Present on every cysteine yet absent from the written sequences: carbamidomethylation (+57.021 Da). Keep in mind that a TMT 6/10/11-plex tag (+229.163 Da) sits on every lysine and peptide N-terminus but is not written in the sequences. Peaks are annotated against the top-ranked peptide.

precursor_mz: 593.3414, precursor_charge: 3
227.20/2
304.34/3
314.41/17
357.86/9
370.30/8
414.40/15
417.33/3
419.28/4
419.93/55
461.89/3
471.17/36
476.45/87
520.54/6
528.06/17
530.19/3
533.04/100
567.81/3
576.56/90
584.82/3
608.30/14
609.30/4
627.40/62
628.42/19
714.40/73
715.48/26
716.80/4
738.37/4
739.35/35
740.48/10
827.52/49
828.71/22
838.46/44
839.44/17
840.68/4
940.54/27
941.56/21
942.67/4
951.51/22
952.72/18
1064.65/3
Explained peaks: 304.34 (y2), 314.41 (y5++), 357.86 (y6++), 370.30 (b4++), 414.40 (y7++), 417.33 (y3), 419.93 (b5++), 461.89 (y8-H2O++), 471.17 (y8++), 476.45 (b6++), 520.54 (y9++), 530.19 (y4), 533.04 (b7++), 576.56 (b8++), 608.30 (b3), 627.40 (y5), 628.42 (y5 iso1), 714.40 (y6), 715.48 (y6 iso1), 738.37 (b11++), 739.35 (b4), 740.48 (b4 iso1), 827.52 (y7), 828.71 (y7 iso1), 838.46 (b5), 839.44 (b5 iso1), 940.54 (y8), 941.56 (y8 iso1), 951.51 (b6), 1064.65 (b7)
Best match: TYNMVIISPILER [0.99]
Formula: C78[13C]4H137N18[15N]O22S
Calculated mass: 1777.0011 Da
Precursor mass error: +0.7 ppm
Bonds covered: 9 of 12
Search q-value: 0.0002
Protein: Beta-alanine synthase (PAPYR_7641, A0ABQ8UCJ0)
Position in protein: 160-172
Protein's organism: Paratrimastix pyriformis
Neutral mass: 1777.002 Da
Residues whose order the peaks leave open: T1-N3, E12-R13

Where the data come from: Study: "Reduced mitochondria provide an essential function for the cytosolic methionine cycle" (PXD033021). The biological material was derived from Paratrimastix pyriformis. Differential centrifugation fractions (9 pellets plus cytosol); SP3 trypsin digestion; TMT10plex labelling; pooled and high-pH reversed-phase fractionated into 8 fractions; nanoLC on 50 cm EASY-Spray column, Orbitrap Fusion SPS-MS3. Sample conditions: material: cells; tmt channels: differential centrifugation subcellular fractions (LOPIT). Digestion: trypsin. Fragment spectra were generated by CID and measured on Orbitrap Fusion. Expect fragment mass errors of up to 0.5 m/z.